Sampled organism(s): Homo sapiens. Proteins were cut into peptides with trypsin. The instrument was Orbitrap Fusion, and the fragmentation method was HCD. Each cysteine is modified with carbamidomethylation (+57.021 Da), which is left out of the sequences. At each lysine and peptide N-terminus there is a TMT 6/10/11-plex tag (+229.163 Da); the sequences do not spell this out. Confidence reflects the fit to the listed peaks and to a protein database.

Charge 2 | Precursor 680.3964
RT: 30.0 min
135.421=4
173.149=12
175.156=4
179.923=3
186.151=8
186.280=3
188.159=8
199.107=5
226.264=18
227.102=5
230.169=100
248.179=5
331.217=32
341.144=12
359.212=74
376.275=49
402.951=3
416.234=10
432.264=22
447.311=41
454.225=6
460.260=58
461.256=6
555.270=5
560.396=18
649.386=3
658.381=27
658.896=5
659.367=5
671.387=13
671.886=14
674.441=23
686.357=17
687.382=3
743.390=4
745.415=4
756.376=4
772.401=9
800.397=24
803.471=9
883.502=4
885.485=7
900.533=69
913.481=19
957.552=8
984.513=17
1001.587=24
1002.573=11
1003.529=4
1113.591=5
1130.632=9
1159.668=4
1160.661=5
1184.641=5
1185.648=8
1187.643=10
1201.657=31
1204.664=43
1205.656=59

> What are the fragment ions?
376.28 y1 +K | 447.31 y2 +A | 560.40 y3 +L | 674.44 y4 +N | 900.53 y6 +PE | 1001.59 y7 +T | 359.21 b1 +E | 460.26 b2 +T | 686.36 b4 +PE | 800.40 b5 +N | 913.48 b6 +L | 984.51 b7 +A | 883.50 y6-17 | 331.22 a1 | 432.26 a2 | 772.40 a5 | 885.49 a6 | 671.39 parent-18^2+ | 671.89 parent-17^2+ | 199.11 int. TP | 227.10 int. PE | 341.14 int. PEN | 454.23 int. PENL | 230.17 intact tag

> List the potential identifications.
ETPENLAK, probability 0.99

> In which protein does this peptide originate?
Phenylalanine--tRNA ligase beta subunit (FARSB, Q9NSD9), residues 322 to 329.

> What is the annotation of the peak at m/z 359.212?
m/z 359.212 = b1; the first residue (E), charge 1+.

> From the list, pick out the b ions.
b1, b2, b4, b5, b6 and b7.

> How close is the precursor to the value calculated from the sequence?
A theoretical m/z of 680.3978 puts the error at -2.1 ppm.